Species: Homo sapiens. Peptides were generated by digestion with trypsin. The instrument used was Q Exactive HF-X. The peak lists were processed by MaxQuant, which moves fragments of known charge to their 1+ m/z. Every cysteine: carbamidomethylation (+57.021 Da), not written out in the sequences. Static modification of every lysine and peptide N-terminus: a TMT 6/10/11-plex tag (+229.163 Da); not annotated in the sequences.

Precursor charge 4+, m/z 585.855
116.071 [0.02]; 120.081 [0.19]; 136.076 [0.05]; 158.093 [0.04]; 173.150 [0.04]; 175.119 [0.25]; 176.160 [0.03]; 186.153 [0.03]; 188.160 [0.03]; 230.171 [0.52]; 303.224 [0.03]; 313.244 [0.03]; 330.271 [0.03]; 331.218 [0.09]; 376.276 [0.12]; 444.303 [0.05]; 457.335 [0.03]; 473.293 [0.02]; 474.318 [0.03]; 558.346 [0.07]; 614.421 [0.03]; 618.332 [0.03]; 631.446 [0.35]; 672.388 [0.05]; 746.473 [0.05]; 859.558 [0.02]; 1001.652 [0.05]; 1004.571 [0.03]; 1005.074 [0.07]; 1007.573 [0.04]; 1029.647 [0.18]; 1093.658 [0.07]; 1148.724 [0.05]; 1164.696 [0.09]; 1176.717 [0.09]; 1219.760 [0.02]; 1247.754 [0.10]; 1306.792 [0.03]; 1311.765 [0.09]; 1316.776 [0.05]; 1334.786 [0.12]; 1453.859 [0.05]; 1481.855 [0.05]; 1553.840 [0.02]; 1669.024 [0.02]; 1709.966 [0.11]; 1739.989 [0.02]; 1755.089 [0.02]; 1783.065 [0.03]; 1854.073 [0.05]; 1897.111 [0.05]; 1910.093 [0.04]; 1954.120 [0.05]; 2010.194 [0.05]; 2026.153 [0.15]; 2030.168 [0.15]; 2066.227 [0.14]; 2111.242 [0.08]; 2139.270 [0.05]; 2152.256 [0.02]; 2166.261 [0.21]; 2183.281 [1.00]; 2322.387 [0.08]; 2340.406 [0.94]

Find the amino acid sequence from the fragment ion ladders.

The precursor appears at m/z 585.855 with charge 4+; its neutral mass is 2339.391 Da.

Start at 19.018 (water plus a proton) and follow the y series from the C-terminus:
y1 175.119: +156.101 = R
y3 631.446: +456.327 = possibly K(+229.16) + V
y4 746.473: +115.027 = D
y5 859.558: +113.085 = L/I
y7 1093.658: +234.100 = possibly A + Y, or F + S, or H + P
y8 1164.696: +71.038 = A
y9 1311.765: +147.069 = F
y10 1669.024: +357.259 = K(+229.16)
y11 1783.065: +114.041 = N
y12 1897.111: +114.046 = N
y13 2010.194: +113.083 = L/I
The last y ion falls 330.20 short of MH+, which corresponds to T with the terminal +229.16

b fragments, read from the N-terminus, starting with one proton (1.007):
b1 331.218: +330.211 = T with the terminal +229.16
b2 444.303: +113.085 = L/I
b3 558.346: +114.043 = N
b4 672.388: +114.042 = N
b5 1029.647: +357.259 = K(+229.16)
b6 1176.717: +147.070 = F
b7 1247.754: +71.037 = A
b8 1334.786: +87.032 = S
b9 1481.855: +147.069 = F
b11 1709.966: +228.111 = possibly D + L/I, or E + V, or M + P
Taking water and the last b ion from MH+ leaves 612.42 = a gap, left open

Combined: TLNNKFASFLD(456.327 Da)R. These steps give only the mass of each gap. L = Leu or Ile.

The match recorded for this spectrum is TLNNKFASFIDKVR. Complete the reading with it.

Gap 456.327 -> K(+229.16)V (456.326)
The whole peptide comes to 2339.393 Da, against 2339.391 measured.

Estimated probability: 99%
Peak annotations:
Imm-F 120.081
y1-NH3 158.093
y1 175.119
whole tag 230.171
a1 303.224
b1 331.218
b2 444.303
b3 558.346
y3-NH3 614.421
y3 631.446
b4 672.388
y4 746.473
y5 859.558
a5 1001.652
b5 1029.647
y7 1093.658
a6 1148.724
y8 1164.696
b6 1176.717
a7 1219.760
b7 1247.754
a8 1306.792
y9 1311.765
b8-H2O 1316.776
b8 1334.786
a9 1453.859
b9 1481.855
y10 1669.024
b11 1709.966
y11 1783.065
y12 1897.111
y13 2010.194
prec 2340.406